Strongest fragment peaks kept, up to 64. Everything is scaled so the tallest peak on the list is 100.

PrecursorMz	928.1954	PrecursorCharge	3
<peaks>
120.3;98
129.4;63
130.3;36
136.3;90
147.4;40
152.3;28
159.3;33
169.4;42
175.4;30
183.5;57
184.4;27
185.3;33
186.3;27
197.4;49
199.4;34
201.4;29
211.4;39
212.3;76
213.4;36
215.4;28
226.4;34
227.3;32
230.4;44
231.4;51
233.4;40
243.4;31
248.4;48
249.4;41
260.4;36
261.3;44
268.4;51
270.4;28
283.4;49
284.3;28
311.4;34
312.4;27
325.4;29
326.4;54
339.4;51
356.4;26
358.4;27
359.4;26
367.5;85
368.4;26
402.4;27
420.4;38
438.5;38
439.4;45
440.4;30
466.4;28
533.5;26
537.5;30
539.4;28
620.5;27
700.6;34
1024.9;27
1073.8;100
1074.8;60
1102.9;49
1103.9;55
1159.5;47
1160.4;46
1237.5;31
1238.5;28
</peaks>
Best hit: VPLGVIGVIYEARPNVTVDVASLC[Carbamidomethyl]LK (highly likely)
Modifications: carbamidomethylation on C24
Monoisotopic mass: 2781.5463 Da
Mass error: +6.5 ppm
Share of listed intensity explained: 15%
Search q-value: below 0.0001
Source protein: Gamma-glutamyl phosphate reductase (proA, Q8X7N4)
Location: 110-135
Peak identities:
| m/z | ion |
|---|---|
| 136.3 | immonium Y |
| 260.4 | y2 |
| 420.4 | y3 |
| 466.4 | b5 |
| 533.5 | y4 |
| 620.5 | y5 |
| 1024.9 | y18^2 |
| 1102.9 | y20^2 |
| 1159.5 | y21^2 |
| 1237.5 | y23^2 |

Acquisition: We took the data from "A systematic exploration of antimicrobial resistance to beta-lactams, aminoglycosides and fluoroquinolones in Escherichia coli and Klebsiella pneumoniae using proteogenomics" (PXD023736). The specimen is from Escherichia coli. Recorded for this sample: material: cell pellet; medium: Mueller-Hinton II broth; time: overnight culture. Protease used: trypsin. The measurements used Orbitrap Fusion Lumos as the mass spectrometer and HCD for fragmentation. Expect fragment mass errors of up to 0.5 m/z.